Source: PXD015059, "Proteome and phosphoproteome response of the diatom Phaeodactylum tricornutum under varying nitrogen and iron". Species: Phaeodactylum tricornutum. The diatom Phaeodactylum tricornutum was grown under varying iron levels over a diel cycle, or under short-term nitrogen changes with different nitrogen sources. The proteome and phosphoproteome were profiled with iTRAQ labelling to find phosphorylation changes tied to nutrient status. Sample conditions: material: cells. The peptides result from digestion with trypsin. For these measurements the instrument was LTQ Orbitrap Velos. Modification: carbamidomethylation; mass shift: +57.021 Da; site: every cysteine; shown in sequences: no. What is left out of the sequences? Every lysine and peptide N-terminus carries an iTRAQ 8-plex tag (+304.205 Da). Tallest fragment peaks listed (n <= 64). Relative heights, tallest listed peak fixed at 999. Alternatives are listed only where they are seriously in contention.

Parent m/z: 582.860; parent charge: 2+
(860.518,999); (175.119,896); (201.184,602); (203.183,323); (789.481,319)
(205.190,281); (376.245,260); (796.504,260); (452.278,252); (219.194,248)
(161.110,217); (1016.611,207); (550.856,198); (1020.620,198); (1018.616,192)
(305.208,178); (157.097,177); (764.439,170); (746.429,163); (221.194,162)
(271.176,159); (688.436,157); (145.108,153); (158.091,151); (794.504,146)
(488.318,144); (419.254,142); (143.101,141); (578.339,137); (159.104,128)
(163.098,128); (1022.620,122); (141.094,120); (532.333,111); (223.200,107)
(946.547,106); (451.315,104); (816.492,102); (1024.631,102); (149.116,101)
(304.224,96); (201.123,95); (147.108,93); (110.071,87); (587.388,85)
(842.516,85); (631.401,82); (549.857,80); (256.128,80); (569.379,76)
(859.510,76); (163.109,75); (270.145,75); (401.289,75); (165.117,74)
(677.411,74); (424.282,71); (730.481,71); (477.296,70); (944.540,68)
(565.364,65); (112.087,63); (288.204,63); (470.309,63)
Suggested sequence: ATTVSLIR (highly likely)
Modified residues: only the fixed ones
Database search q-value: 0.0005
Protein match: Uncharacterized protein (PTTT1_LOCUS55612, A0A8J9THA9)
Protein's organism: Phaeodactylum tricornutum
Neutral mass: 1163.705 Da
Residues whose order the peaks leave open: none
Fragment annotation:
y(1): 175.12
y(2): 288.20
y(3): 401.29
y(4): 488.32
y(5): 587.39
y(6): 688.44
y(7): 789.48
b(1): 376.25
b(2): 477.30
b(3): 578.34
b(4): 677.41
b(5): 764.44
y(1)-NH3: 158.09
y(2)-NH3: 271.18
y(4)-H2O: 470.31
y(5)-H2O: 569.38
b(5)-H2O: 746.43
b(6)-H2O: 859.51
Imm-R-NH3: 112.09